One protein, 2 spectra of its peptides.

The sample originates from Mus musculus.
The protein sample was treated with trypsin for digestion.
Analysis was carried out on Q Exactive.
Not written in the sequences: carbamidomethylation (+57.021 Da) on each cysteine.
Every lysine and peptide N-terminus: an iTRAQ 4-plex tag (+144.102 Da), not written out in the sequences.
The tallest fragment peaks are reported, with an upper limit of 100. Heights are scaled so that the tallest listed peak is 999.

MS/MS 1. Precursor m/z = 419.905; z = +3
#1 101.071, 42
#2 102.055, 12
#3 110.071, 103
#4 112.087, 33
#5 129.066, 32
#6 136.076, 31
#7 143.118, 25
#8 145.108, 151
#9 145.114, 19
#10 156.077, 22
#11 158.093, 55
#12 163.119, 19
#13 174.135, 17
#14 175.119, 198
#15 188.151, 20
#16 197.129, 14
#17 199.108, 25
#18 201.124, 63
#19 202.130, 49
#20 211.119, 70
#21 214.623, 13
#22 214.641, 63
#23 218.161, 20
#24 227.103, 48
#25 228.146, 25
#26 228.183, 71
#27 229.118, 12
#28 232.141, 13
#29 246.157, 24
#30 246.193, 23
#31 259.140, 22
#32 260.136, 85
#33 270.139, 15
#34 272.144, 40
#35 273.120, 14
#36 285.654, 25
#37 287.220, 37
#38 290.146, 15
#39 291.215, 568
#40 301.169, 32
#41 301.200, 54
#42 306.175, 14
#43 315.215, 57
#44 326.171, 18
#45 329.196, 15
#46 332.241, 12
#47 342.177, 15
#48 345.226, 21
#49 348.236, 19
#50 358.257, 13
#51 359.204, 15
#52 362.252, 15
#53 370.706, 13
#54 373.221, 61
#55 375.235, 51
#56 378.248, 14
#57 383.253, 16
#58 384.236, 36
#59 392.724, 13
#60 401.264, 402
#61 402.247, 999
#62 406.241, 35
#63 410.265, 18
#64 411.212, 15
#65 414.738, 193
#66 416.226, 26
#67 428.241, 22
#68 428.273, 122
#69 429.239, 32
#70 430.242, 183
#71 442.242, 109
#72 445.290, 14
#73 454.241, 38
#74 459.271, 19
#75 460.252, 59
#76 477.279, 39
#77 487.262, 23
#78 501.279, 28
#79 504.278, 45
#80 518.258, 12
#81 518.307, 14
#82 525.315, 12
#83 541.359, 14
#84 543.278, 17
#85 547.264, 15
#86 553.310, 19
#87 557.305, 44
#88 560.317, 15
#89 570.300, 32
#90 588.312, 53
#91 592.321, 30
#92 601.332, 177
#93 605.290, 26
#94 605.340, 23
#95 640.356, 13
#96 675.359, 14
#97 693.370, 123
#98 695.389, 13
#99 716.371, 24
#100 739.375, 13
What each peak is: [(175.119, "y1"), (375.235, "y3"), (504.278, "y4"), (601.332, "y5"), (301.169, "y5 2+"), (414.738, "y7 2+"), (202.130, "b1"), (315.215, "b2"), (430.242, "b3"), (501.279, "b4"), (329.196, "b5 2+"), (442.242, "b7 2+"), (158.093, "y1-NH3"), (259.140, "y2-NH3"), (370.706, "y6-NH3 2+"), (640.356, "b5-NH3"), (174.135, "a1"), (287.220, "a2"), (402.247, "a3"), (326.171, "internal PEV"), (454.241, "internal ARPE"), (102.055, "imm(E)"), (112.087, "imm(R-NH3)"), (145.108, "whole tag")]
Matches:
  GLDARPEVTR (confidence 99%)

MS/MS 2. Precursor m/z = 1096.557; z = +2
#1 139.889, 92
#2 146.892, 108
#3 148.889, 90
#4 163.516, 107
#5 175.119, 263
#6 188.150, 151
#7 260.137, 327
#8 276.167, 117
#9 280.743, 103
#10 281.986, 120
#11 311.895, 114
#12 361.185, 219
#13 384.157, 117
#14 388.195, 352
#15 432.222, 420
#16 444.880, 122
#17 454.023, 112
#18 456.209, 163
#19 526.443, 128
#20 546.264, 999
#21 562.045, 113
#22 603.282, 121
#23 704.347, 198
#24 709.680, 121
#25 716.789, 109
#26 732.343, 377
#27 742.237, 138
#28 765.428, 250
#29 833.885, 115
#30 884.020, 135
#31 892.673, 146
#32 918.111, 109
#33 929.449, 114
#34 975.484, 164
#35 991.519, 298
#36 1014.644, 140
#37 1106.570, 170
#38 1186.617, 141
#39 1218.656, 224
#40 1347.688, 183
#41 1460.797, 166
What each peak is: [(175.119, "y1"), (276.167, "y2"), (765.428, "y7"), (991.519, "y9"), (1218.656, "y11"), (1347.688, "y12"), (260.137, "b1"), (361.185, "b2"), (432.222, "b3"), (546.264, "b4"), (732.343, "b5"), (704.347, "a5"), (456.209, "internal PETGA")]
Matches:
  DTANWLEINPETGAIFTR (confidence 99%)

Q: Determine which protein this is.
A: Cadherin-1 (Cdh1, P09803).

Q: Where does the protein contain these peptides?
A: DTANWLEINPETGAIFTR (530-547), GLDARPEVTR (777-786).

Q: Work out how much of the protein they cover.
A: They account for 28 of the protein's 884 residues (3%).